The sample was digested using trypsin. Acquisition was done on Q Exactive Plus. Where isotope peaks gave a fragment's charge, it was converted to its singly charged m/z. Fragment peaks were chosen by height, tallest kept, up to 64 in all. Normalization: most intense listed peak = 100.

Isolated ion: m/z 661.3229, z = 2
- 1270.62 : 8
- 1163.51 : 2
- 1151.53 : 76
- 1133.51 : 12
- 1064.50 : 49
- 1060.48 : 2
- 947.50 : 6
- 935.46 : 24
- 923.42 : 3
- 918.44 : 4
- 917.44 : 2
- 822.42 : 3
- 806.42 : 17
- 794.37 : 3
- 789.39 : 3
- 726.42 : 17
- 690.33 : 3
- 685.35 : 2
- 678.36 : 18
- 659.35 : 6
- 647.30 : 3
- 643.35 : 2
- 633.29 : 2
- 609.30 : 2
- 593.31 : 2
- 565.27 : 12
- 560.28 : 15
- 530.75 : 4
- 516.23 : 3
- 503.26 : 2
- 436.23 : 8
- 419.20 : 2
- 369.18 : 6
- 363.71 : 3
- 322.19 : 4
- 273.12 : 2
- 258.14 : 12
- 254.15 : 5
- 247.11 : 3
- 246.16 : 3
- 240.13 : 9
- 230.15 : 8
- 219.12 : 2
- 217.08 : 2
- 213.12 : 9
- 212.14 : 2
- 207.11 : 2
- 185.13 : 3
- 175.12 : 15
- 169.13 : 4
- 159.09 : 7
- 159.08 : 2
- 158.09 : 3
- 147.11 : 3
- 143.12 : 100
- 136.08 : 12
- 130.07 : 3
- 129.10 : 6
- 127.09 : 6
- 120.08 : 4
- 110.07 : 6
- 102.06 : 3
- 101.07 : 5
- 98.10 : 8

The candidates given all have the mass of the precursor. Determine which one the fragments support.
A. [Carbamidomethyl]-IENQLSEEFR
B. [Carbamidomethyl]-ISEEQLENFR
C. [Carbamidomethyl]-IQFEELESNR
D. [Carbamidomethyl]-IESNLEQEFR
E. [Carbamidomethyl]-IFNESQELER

Choose B, [Carbamidomethyl]-ISEEQLENFR.

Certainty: probable, 85%
Peak labels: {"a1": 143.12, "y9": 1151.53, "y8": 1064.50, "y7": 935.46, "y5": 678.36, "y6": 806.42, "y1": 175.12, "y4": 565.27, "b2": 258.14, "b2-18": 240.13, "a2": 230.15, "y3": 436.23, "b3-18": 369.18, "imm. Q": 101.07, "y7-17": 918.44, "imm. F": 120.08, "y2": 322.19, "y1-17": 158.09, "imm. E": 102.06, "b4": 516.23, "y6-17": 789.39, "y7-18": 917.44, "internal-SE": 217.08, "y3-17": 419.20}